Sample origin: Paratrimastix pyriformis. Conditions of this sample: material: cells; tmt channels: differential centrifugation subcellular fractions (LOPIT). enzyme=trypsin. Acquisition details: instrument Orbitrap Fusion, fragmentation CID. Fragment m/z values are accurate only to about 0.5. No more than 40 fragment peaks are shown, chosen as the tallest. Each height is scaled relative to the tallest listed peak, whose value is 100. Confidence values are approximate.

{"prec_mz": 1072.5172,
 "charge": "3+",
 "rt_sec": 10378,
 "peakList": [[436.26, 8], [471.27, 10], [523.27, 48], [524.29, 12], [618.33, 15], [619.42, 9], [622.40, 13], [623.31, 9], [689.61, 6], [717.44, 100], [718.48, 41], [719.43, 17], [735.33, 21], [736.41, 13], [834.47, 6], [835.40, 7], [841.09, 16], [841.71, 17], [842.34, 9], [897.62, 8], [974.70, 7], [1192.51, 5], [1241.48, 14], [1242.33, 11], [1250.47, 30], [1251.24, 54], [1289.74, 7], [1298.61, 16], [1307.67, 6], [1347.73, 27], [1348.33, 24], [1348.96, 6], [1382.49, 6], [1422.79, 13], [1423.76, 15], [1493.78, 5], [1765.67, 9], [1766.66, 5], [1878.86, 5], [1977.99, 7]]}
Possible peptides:
1) (+229.16)-IGAFVPC(+57.02)DGC(+57.02)LNFIDDNDEVLVSGFGR (prob. 0.99)
Molecular formula: C138[13C]4H216N35[15N]O45S2 | Share of listed intensity explained: 59% | Backbone bonds with an ion: 13 of 26 | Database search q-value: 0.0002 | Protein: 40S ribosomal protein S23 (PAPYR_5331, A0ABQ8UK59) | Position in protein: 594-620 | Residues the ladder does not order: I1-A3, P6-C7, D8-N12, D16-E19, G24-R27
Fragment matches: b5+ = 717.44, y5+ = 523.27, b5+ M+1 = 718.48, y22++ = 1250.47, y7+ = 735.33, y15++ = 841.71, b13++ = 841.09, b4+ = 618.33, y6+ = 622.40, y7+ M+1 = 736.41, y13+ = 1422.79, y5+ M+1 = 524.29, b3+ = 471.27, b14++ = 897.62, y4+ = 436.26, b7+ = 974.70, y12-H2O+ = 1289.74, y12+ = 1307.67, y8+ = 834.47